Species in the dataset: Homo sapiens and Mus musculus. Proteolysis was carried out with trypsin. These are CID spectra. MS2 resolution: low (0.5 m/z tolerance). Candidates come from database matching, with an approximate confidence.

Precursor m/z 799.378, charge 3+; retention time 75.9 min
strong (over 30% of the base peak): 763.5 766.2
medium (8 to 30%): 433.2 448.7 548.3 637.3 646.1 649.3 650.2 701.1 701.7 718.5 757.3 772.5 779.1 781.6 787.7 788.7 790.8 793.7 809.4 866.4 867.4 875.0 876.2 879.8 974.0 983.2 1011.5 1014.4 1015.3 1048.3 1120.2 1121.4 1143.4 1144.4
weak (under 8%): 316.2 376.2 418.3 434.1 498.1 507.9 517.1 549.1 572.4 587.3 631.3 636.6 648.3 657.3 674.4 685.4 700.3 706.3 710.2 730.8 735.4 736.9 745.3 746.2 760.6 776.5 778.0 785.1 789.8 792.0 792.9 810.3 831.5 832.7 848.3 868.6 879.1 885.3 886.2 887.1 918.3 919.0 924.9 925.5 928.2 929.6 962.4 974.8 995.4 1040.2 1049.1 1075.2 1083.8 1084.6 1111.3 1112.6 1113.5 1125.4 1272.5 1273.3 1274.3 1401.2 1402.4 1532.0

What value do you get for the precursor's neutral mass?
The neutral mass is 2395.112 Da, from (m/z − 1.00728) × 3.

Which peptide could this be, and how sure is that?
1. (+229.16)-TSPAADLEEEEEGC(+57.02)TDGK(+229.16) (very high)

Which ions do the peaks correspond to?
mz,ion
376.2,y1
418.3,b2
433.2,y2
434.1,y2 13C
548.3,y3
549.1,y3 13C
631.3,y4-H2O
649.3,y4
650.2,y4 13C
657.3,b5
701.7,b11^2
757.3,b12-H2O^2 or b12-NH3^2
766.2,b12^2
809.4,y5
810.3,y5 13C
848.3,y6-H2O
866.4,y6
885.3,b7
886.2,b7 13C
924.9,b15^2
995.4,y7
1014.4,b8
1015.3,b8 13C
1143.4,b9
1144.4,b9 13C
1272.5,b10